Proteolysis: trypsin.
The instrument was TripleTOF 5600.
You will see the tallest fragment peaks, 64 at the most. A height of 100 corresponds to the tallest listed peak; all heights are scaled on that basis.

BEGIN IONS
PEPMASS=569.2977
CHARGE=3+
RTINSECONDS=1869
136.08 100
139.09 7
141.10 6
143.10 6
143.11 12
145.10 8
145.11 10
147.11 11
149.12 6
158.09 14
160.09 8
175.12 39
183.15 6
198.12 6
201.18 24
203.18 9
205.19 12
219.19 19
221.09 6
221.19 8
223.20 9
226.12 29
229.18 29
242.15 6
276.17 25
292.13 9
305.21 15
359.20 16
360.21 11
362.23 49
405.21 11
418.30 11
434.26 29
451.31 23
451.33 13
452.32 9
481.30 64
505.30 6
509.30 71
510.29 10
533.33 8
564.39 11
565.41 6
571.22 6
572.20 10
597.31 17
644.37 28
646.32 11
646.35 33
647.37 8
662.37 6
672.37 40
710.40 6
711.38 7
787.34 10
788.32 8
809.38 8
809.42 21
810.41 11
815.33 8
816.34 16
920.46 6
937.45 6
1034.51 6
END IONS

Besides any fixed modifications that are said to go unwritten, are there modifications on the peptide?
Yes: an iTRAQ 8-plex tag on the N-terminus.

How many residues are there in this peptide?
The peptide is 12 residues long.

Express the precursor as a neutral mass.
1704.871 Da, i.e. (m/z − 1.00728) × 3.

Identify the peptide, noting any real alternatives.
(+304.21)-GFYPQYGALETR
Confidence: very strong

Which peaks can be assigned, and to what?
175.12 (y1) | 276.17 (y2) | 405.21 (y3) | 646.35 (y6) | 809.42 (y7) | 1034.51 (y9) | 362.23 (b1) | 509.30 (b2) | 672.37 (b3) | 158.09 (y1-NH3) | 920.46 (y8-NH3) | 481.30 (a2) | 644.37 (a3) | 221.09 (YG internal) | 242.15 (GAL internal) | 292.13 (QY internal) | 136.08 (Y immonium)

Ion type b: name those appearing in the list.
b1, b2 and b3.

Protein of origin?
KN motif and ankyrin repeat domain-containing protein 2 (KANK2, A0ABI7YVR2), residues 106 to 117.

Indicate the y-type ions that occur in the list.
y1, y2, y3, y6, y7 and y9.

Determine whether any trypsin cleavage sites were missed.
No missed sites.